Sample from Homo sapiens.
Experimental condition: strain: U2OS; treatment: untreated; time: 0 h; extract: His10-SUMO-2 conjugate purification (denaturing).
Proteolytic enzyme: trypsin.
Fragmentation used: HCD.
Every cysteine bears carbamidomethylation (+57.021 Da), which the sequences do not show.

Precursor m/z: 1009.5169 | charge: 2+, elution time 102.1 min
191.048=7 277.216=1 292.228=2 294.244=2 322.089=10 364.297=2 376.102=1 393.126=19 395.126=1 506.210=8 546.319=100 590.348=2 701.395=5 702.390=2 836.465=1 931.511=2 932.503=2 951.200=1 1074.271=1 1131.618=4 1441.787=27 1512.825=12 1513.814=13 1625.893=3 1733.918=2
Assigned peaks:
- 701.395: y7
- 931.511: y9
- 1131.618: y11
- 1441.787: y14
- 1512.825: y15
- 1625.893: y16
- 191.048: b1
- 322.089: b2
- 393.126: b3
- 506.210: b4
Best match: (+43.01)-M(+15.99)MAIAPNVTVMVGELVGAR (0.80); alternatively (+43.01)-MM(+15.99)AIAPNVTVMVGELVGAR (0.10)
The doubt is over which residue is modified.
Protein: Nucleolar protein 58 (NOP58, Q9Y2X3)
Organism: Homo sapiens